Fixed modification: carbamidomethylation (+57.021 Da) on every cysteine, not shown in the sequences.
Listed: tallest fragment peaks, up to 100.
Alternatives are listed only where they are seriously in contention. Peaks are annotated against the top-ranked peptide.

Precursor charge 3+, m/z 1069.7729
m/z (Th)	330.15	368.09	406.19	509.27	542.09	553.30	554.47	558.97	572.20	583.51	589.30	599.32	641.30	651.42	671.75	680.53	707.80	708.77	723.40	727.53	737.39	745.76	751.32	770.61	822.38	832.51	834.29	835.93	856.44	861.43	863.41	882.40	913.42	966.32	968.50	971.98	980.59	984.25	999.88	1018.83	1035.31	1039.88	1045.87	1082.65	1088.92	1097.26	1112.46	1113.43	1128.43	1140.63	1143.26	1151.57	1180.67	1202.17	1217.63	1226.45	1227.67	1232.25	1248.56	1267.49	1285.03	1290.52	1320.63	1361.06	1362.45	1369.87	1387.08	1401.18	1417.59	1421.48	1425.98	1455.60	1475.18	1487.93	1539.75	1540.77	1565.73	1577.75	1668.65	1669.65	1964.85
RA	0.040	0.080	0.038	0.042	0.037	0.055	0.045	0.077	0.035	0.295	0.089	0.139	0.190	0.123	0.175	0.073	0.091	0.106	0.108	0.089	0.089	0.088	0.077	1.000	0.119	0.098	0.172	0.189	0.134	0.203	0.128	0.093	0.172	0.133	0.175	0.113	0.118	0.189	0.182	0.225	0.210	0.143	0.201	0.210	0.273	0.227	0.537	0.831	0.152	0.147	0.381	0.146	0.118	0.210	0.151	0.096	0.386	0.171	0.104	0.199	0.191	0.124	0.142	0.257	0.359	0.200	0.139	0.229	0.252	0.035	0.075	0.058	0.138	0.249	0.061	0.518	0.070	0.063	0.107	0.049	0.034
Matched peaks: 770.61 y13++ or b17++ | 1112.46 y9 | 1540.77 b17 | 1227.67 y23++ | 1097.26 b23++ | 1082.65 b12 | 1151.57 a13 | 822.38 b9-H2O | 1668.65 b18 | 1248.56 b14-H2O | 1226.45 y10 | 751.32 y6-NH3 | 1539.75 y13 | 553.30 y4 | 1669.65 b18 13C | 542.09 b12++ | 1964.85 b21-NH3
Potential peptides: {"GGQGHGCVSGGQPSGCGQPESNPCSQSYSQR": "high"}
Modifications: only the fixed ones
Elemental formula: C124H191N45O50S3
Calculated mass: 3206.2949 Da
Intensity explained: 27%
Bond coverage: 8 of 30
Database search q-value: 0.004
From protein: Filaggrin-2 (FLG2, Q5D862)
Protein positions: 323-353
Stretches of unproven order: G1-V8, S9-Q12, P13-G17, P19-S21, C24-S27, Y28-R31

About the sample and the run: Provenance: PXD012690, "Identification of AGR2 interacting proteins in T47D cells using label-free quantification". The sample originates from Homo sapiens. Recorded for this sample: strain: T47D; material: cell lysate pull-down eluate; medium: DMEM high glucose with 10% fetal bovine serum. The digestion used trypsin. Instrument | LTQ Orbitrap Velos. Fragment m/z values are accurate only to about 0.5.